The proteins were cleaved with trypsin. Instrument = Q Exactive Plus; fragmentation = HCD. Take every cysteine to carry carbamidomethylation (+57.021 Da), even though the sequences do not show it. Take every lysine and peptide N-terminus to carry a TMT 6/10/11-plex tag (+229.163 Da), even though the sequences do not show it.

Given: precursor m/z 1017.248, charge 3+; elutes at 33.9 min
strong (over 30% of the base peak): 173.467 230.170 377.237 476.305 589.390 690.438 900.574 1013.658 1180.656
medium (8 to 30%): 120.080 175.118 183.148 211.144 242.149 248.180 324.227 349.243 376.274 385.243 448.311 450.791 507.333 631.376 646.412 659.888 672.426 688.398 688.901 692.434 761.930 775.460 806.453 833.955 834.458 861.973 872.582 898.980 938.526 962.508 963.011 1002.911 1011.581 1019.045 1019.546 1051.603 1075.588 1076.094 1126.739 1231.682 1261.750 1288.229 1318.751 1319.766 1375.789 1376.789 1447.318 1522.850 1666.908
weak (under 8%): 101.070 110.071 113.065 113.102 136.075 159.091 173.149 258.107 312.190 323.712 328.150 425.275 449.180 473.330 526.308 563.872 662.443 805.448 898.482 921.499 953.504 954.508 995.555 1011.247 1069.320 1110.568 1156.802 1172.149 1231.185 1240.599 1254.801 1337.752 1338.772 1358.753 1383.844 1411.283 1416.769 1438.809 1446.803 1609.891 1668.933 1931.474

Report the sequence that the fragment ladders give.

For precursor m/z 1017.248 and charge 3+: neutral mass 3048.722 Da.

From the C-terminus, the y series, with water plus one proton (19.018) as its origin:
y1 175.118: +156.100 = R
y3 646.412: +471.294 = a gap consistent with K(+229.16) + N
y4 775.460: +129.048 = E
y5 938.526: +163.066 = Y
y6 1051.603: +113.077 = L/I
y8 1261.750: +210.147 = a gap consistent with L/I + P
y? 1375.789: +114.039 = a mass that would fit N, or G + G
y? 1522.850: +147.061 = F
y? 1609.891: +87.041 = S
y? 1666.908: +57.017 = G
The last y ion falls 1382.82 short of MH+, which corresponds to a gap of unknown composition

In the b series, reading runs from the N-terminus and begins at a proton (1.007):
b1 377.237: +376.230 = F with the terminal +229.16
b2 476.305: +99.068 = V
b3 589.390: +113.085 = L/I
b4 690.438: +101.048 = T
b6 900.574: +210.136 = a gap consistent with L/I + P
b7 1013.658: +113.084 = L/I
b8 1126.739: +113.081 = L/I
b9 1254.801: +128.062 = Q
b10 1383.844: +129.043 = E

From these steps alone: FVLT<210.136>LLQEGSF<114.039><210.147>LYE<471.294>R. Read L as L or I.

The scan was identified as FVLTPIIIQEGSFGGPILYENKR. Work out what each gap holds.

210.136 Da is PI, whose residues add up to 210.137.
114.039 Da is GG, whose residues add up to 114.043.
210.147 Da is PI, whose residues add up to 210.137.
471.294 Da is NK(+229.16), whose residues add up to 471.301.
Peptide mass: 3048.742 Da (calculated).

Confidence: 99%
Annotated peaks: 175.12 y1 +R, 646.41 y3 +NK, 323.71 y3^2, 775.46 y4 +E, 938.53 y5 +Y, 1051.60 y6 +L, 526.31 y6^2, 1261.75 y8 +PI, 631.38 y8^2, 1318.75 y9 +G, 659.89 y9^2, 1375.79 y10 +G, 688.40 y10^2, 1522.85 y11 +F, 761.93 y11^2, 1609.89 y12 +S, 805.45 y12^2, 1666.91 y13 +G, 833.96 y13^2, 898.48 y14^2 +E, 962.51 y15^2 +Q, 1019.05 y16^2 +I, 1075.59 y17^2 +I, 1180.66 y19^2 +PI, 1231.19 y20^2 +T, 377.24 b1 +F, 476.31 b2 +V, 589.39 b3 +L, 690.44 b4 +T, 900.57 b6 +PI, 1013.66 b7 +I, 1126.74 b8 +I, 1254.80 b9 +Q, 1383.84 b10 +E, 921.50 y5-NH3, 1358.75 y10-NH3, 953.50 y15-H2O^2, 1172.15 y19-NH3^2, 672.43 b4-H2O, 349.24 a1, 448.31 a2, 662.44 a4, 872.58 a6, 1011.25 precursor-H2O^3, 1011.58 precursor-NH3^3, 183.15 int PI-CO, 211.14 int PI, 242.15 int IQ, 258.11 int QE, 312.19 int LTP, 324.23 int PII, 425.28 int LTPI, 101.07 imm. Q, 120.08 imm. F, 136.08 imm. Y, 230.17 intact tag, 688.90 y10^2 M+1, 834.46 y13^2 M+1, 963.01 y15^2 M+1, 1019.55 y16^2 M+1, 1076.09 y17^2 M+1, 1231.68 y20^2 M+1, 1319.77 y9 M+1, 1376.79 y10 M+1